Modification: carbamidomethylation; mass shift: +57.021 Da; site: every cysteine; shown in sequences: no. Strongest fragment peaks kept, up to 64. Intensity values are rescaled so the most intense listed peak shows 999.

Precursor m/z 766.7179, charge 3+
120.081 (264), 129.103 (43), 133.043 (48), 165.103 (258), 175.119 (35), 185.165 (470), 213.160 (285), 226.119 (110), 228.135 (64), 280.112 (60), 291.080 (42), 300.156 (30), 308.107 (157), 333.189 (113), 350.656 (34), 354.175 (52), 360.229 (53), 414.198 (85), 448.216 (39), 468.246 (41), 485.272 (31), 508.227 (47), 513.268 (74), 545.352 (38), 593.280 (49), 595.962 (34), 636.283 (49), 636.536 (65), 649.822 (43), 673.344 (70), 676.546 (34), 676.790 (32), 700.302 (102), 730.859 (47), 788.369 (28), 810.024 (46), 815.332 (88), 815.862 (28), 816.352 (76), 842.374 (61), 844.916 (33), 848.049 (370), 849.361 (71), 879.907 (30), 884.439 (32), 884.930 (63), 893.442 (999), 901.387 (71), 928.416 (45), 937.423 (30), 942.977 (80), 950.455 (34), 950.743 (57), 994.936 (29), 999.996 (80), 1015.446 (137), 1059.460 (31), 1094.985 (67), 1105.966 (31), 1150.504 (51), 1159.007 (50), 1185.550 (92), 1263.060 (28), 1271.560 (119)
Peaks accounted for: 175.12: y1 +R, 545.35: y4 +TRI, 673.34: y11++, 730.86: y12++ +D, 788.37: y13++ +D, 844.92: y14++ +L, 893.44: y15++ +P, 942.98: y16++ +V, 1000.00: y17++ +N, 300.16: b3 +ADL, 414.20: b4 +N, 513.27: b5 +V, 884.44: y15-H2O++, 884.93: y15-NH3++, 485.27: a5
Rank 1: ADLNVPLDDNQNITDDTRIR
How sure: highly likely
Lower-ranked matches: n/a
Molecular formula: C94H156N30O37
Mass error: +3.1 ppm
Intensity explained: 29%
Bond coverage: 9 of 19
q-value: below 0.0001
Neutral mass: 2297.132 Da
Likely co-fragmented peptide: LVFCPQQAEDDKCGDIGISIDHDDGTR [z=4] - 213.16: b2, 333.19: y3, 360.23: b3, 448.22: y4, 700.30: y6, 815.33: y7, 928.42: y8, 1015.45: y9, 1185.55: y11

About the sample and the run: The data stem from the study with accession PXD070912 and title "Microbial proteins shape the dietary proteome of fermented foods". Sample conditions: material: tempeh; extract: SDS lysate, S-Trap tryptic peptides. Digestion enzyme: trypsin. Spectra from Orbitrap Exploris 480, fragmentation method HCD.